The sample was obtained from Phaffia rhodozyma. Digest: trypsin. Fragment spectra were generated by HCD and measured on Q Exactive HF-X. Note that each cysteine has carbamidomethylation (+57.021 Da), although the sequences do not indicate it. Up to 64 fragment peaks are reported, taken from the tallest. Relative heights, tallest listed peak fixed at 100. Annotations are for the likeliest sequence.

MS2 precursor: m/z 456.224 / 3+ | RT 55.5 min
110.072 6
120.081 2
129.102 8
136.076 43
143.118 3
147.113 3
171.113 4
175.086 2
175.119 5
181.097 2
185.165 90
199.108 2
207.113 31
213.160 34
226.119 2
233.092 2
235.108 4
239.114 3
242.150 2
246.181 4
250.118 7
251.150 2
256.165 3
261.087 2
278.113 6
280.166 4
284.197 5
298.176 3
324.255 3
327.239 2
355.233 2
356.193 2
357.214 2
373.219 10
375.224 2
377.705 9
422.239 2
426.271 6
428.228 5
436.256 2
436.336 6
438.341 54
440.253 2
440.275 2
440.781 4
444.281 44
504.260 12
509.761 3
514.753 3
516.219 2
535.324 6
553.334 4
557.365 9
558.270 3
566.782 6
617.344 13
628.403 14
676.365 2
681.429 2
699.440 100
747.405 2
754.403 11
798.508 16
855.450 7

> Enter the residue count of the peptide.
11 residues long.

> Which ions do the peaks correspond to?
Y immonium (136.076) | a2 (207.113) | y5 (617.344) | y4 (504.260) | y6 (754.403) | y3 (373.219) | y6^2+ (377.705) | y7 (855.450) | y9^2+ (566.782) | H immonium (110.072) | y1 (175.119) | y7^2+ (428.228) | b2 (235.108) | y8^2+ (509.761) | y9-NH3^2+ (558.270) | y3-NH3 (356.193) | int. NYTH (516.219)

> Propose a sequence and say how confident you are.
AYNYTHLMPTR
Estimated probability: 0.99
Other possibilities: none
Apparently also in the isolation window: IVAALPTVK [z=2] - y1 (147.113) | b2 (213.160) | y2 (246.181) | b3 (284.197) | b4 (355.233) | y4 (444.281) | y5 (557.365) | y6 (628.403) | y7 (699.440) | y8 (798.508)